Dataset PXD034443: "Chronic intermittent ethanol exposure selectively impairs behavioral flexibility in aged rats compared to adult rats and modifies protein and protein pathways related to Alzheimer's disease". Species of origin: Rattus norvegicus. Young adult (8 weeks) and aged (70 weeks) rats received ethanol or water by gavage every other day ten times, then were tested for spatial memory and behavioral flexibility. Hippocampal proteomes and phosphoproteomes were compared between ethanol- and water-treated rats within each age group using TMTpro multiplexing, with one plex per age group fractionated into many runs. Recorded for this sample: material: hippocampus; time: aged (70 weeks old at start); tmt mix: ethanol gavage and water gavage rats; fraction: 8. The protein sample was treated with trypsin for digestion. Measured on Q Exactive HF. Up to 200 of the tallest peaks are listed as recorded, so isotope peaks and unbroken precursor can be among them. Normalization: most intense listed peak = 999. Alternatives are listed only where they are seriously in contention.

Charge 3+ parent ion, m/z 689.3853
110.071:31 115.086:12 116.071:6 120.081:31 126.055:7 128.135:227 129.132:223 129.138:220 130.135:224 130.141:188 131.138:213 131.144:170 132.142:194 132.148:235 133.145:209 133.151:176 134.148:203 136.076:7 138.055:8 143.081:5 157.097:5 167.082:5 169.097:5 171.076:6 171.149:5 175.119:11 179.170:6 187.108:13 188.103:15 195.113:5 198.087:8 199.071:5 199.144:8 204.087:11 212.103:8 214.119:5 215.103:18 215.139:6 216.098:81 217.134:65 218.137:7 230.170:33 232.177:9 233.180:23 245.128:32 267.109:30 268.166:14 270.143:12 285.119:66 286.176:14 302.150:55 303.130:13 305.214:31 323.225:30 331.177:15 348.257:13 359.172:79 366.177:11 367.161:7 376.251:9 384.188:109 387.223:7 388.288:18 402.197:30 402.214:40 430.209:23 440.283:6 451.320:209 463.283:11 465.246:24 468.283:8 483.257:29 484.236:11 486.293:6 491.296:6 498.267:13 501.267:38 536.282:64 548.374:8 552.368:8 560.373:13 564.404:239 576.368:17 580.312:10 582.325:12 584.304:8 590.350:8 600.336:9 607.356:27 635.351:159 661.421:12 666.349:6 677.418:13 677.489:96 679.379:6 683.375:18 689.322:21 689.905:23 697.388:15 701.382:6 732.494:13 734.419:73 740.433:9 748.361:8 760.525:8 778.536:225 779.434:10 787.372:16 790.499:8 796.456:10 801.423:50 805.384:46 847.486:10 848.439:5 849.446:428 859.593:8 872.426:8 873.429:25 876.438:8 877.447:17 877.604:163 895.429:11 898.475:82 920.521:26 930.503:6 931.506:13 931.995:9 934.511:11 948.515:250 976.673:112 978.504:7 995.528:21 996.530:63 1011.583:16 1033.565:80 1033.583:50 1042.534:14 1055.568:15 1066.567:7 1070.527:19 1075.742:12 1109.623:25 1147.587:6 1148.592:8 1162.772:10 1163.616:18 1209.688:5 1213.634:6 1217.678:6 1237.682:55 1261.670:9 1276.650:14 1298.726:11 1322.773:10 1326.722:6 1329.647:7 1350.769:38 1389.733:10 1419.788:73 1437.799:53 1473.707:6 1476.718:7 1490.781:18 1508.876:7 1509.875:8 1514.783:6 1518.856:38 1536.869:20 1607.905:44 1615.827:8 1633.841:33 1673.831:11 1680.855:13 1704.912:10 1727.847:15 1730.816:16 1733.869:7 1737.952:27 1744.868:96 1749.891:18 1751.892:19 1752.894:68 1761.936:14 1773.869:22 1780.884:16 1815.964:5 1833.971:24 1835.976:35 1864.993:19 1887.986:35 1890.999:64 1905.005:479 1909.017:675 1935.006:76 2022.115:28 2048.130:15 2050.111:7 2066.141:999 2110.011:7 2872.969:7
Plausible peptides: not identified
Observed mass: 2065.134 Da